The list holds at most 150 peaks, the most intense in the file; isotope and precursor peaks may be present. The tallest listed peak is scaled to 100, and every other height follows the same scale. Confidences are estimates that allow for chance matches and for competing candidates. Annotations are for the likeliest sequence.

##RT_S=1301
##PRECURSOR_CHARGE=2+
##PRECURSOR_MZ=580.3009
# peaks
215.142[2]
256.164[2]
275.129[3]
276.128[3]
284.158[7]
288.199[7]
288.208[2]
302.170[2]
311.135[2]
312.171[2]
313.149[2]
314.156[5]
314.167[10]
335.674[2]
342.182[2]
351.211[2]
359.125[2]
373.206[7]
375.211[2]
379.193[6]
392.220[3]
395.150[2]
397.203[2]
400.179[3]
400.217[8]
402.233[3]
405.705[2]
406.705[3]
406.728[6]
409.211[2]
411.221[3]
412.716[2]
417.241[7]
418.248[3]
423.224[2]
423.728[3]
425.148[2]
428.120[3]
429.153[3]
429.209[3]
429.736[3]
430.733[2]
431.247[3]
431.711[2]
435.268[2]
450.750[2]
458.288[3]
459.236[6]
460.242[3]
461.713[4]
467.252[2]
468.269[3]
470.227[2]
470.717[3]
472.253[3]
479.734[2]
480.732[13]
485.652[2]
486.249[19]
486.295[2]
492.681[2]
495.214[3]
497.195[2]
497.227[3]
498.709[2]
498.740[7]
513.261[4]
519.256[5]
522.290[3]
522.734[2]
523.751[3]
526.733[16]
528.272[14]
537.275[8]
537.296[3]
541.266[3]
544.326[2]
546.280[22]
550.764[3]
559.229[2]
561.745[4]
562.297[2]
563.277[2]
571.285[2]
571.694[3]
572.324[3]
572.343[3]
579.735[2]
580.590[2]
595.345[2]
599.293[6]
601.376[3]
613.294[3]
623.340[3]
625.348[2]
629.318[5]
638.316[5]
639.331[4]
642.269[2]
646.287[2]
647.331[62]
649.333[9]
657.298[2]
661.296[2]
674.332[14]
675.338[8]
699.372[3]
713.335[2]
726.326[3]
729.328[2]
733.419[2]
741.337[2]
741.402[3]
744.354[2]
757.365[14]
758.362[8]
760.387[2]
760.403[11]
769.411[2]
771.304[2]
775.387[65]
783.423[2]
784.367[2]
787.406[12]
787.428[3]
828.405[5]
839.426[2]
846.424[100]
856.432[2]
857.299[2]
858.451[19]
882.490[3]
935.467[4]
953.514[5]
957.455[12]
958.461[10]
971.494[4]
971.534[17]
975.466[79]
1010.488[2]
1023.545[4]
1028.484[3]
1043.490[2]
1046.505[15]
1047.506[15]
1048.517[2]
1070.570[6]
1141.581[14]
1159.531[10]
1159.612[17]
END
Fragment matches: 288.199 is y2, 314.167 is b3, 379.193 is y6-H2O^2, 400.179 is internal-AEAQ, 400.217 is y3-NH3, 417.241 is y3, 418.248 is y3 M+1, 513.261 is b5, 523.751 is y9^2, 528.272 is y4-H2O, 546.280 is y4, 571.285 is prec-H2O^2, 629.318 is y5-H2O, 647.331 is y5, 726.326 is b7-NH3, 757.365 is y6-H2O, 758.362 is y6-H2O M+1, 775.387 is y6, 828.405 is y7-H2O, 846.424 is y7, 957.455 is y8-H2O, 958.461 is y8-H2O M+1, 975.466 is y8, 1028.484 is y9-H2O, 1046.505 is y9, 1047.506 is y9 M+1, 1048.517 is y9 M+2
Proposed sequence: LAEAQTEELR
Probability: 99%
Could also be: -
Theoretical neutral mass: 1158.5881 Da | Intensity explained: 50% | Backbone bonds with an ion: 8 of 9 | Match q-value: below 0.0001 | From protein: Diablo IAP-binding mitochondrial protein (DIABLO, A0AAA9T9X9) | Taxon: Bos taurus | Precursor neutral mass: 1158.587 Da

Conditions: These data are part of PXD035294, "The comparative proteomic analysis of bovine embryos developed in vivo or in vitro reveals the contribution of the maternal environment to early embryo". Origin (species): Bos taurus. The sample: material: pool of 4 embryos; time: 4-6 cell stage. Proteolysis: trypsin. Which instrument? timsTOF.